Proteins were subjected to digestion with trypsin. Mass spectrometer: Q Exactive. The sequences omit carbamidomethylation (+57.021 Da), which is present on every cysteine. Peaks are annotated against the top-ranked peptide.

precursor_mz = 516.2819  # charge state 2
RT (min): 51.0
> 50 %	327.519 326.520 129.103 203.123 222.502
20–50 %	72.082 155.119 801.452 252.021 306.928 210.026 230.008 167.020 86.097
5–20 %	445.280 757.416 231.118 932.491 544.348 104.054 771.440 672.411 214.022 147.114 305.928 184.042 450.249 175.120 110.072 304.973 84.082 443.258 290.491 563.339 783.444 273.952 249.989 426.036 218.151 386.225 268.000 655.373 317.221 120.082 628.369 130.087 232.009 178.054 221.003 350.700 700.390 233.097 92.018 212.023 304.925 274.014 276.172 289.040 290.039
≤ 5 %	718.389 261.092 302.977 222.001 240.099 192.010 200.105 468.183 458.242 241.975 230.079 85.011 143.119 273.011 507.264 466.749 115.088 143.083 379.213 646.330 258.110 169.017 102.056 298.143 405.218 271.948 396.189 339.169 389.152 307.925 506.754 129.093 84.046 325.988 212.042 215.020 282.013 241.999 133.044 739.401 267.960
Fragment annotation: y1 (147.114), y3 (317.221), y5 (445.280), y6 (544.348), y7 (672.411), y8 (801.452), y9 (932.491), y9++ (466.749), b2 (231.118), y1-H2O (129.103), y1-NH3 (130.087), y8-H2O (783.444), a2 (203.123), int(MEQ) (389.152), immonium V (72.082), immonium E-H2O (84.046), immonium K-NH3 (84.082), immonium L/I (86.097), immonium E (102.056), immonium M (104.054)
Best match: VMEQVGAGIK
Certainty: probable, 90%
Lower-ranked matches: VMEQVGAGLK [unlikely, 10%]
These differ only by I and L, which have the same mass.
Modifications: none; Formula: C44H78N12O14S; Neutral mass: 1030.549 Da; Order not fixed by the main ion series: G6-A7, G8-I9